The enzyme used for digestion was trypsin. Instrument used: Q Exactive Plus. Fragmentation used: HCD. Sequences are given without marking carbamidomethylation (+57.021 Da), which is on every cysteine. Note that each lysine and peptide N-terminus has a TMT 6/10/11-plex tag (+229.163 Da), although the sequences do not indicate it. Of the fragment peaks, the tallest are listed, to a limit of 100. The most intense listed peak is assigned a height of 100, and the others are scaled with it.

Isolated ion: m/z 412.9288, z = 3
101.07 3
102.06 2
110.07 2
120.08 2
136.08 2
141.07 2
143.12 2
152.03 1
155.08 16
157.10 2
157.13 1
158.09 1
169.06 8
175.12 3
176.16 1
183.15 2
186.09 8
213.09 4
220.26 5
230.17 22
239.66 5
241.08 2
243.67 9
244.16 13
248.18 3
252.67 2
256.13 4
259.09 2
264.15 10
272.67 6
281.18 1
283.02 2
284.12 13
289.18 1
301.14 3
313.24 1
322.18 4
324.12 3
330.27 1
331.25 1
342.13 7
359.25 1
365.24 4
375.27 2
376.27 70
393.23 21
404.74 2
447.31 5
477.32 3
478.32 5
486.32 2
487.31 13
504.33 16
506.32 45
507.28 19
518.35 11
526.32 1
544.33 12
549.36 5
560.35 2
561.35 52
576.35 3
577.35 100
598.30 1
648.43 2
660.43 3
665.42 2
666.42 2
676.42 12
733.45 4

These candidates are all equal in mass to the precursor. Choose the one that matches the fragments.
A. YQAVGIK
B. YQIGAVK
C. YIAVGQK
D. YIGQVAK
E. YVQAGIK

C, that is, YIAVGQK. Matched b and y fragment ions: 2 for A, 2 for B, 11 for C, 4 for D and 2 for E.

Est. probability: 99%
Fragment annotation: 577.35 [b3], 376.27 [y1], 561.35 [y3], 506.32 [b2], 230.17 [whole tag], 393.23 [b1], 504.33 [y2], 487.31 [y2-NH3], 244.16 [y2-NH3^2+], 544.33 [y3-NH3], 676.42 [b4], 186.09 [int. GQ], 272.67 [y3-NH3^2+], 478.32 [a2], 549.36 [a3], 365.24 [a1], 733.45 [b5], 660.43 [y4], 101.07 [imm Q], 252.67 [y2^2+], 136.08 [imm Y], 648.43 [a4], 157.10 [int. VG], 486.32 [y2-H2O], 281.18 [y3^2+], 359.25 [y1-NH3], 158.09 [int. GQ-CO]